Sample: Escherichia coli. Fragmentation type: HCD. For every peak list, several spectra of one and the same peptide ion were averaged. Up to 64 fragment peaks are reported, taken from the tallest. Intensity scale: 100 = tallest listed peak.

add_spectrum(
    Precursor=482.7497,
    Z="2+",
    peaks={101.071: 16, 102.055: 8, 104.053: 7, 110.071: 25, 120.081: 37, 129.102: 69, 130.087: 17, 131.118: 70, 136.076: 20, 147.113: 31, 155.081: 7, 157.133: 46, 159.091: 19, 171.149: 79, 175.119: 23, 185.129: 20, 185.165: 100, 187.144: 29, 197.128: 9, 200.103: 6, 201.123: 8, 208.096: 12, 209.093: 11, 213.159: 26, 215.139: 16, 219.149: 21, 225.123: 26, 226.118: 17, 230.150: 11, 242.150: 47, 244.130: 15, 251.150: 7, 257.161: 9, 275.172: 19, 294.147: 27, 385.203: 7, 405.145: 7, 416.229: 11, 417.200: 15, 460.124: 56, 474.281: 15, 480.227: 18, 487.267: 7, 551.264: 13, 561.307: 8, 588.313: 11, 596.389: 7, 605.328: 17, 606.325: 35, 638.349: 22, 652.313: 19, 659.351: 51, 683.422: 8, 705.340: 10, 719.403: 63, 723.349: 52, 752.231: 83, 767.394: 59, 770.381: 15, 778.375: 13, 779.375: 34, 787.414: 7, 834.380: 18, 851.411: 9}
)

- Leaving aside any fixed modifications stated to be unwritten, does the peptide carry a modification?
  The answer is yes: oxidation on M7.

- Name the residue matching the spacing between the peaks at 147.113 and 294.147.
  A residue mass of 147.035, that of methionine (M) with oxidation, matches the observed gap of 147.034.

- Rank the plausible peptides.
  LQATAWM(ox)K
Posterior probability: 99%

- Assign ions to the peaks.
  101.071 is immonium Q, 104.053 is immonium M, 129.102 is y1-H2O, 130.087 is y1-NH3, 147.113 is y1, 159.091 is immonium W, 225.123 is b2-NH3, 226.118 is internal ATA-H2O, 230.150 is y2-CH4SO, 242.150 is b2, 244.130 is internal ATA, 294.147 is y2, 416.229 is y3-CH4SO, 417.200 is y7-H2O^2, 480.227 is y3, 487.267 is y4-CH4SO, 551.264 is y4, 588.313 is y5-CH4SO, 652.313 is y5, 659.351 is y6-CH4SO, 705.340 is y6-H2O, 723.349 is y6, 787.414 is y7-CH4SO, 834.380 is y7-NH3, 851.411 is y7

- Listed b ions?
  b2.